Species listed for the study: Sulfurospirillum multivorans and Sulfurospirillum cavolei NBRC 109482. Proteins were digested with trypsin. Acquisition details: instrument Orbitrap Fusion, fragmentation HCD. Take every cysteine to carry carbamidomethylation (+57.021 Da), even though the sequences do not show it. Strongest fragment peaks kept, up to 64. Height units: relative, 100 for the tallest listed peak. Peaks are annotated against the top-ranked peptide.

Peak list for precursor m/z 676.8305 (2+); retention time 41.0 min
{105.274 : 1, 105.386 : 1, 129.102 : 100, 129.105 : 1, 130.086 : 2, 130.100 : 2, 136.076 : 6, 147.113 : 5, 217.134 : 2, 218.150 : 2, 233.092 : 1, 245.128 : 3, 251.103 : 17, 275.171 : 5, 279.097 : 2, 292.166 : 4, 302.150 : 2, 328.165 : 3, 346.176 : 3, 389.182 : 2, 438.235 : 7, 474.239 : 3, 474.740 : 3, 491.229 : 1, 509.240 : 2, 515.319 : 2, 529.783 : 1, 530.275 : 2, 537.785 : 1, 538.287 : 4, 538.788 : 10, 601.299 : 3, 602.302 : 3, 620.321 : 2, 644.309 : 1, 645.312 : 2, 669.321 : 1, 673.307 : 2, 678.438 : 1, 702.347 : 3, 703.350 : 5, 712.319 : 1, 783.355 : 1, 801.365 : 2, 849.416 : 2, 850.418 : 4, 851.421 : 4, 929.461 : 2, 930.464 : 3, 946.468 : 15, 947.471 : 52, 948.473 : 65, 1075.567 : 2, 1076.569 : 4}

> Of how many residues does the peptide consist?
A total of 11 residues.

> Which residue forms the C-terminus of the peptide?
Lysine (K)

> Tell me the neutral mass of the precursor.
By the relation M = (m/z − 1.00728) × 2, M is 1351.646 Da.

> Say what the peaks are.
  147.11 y1
  218.15 y2
  275.17 y3
  438.24 y4
  601.30 y5
  702.35 y6
  849.42 y7
  946.47 y8
  537.79 y9 2+
  279.10 b2
  129.10 y1-H2O
  130.09 y1-NH3
  389.18 b3-H2O
  251.10 a2
  136.08 imm Y

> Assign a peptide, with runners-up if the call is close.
{"DYKPFTYYGAK": 0.99}

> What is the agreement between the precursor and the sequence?
That is an error of +1.2 ppm, since the calculated m/z is 676.8297.

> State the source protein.
Pyruvate-ferredoxin/flavodoxin oxidoreductase (por, A0AA86AQI5, Sulfurospirillum multivorans), residues 257 to 267.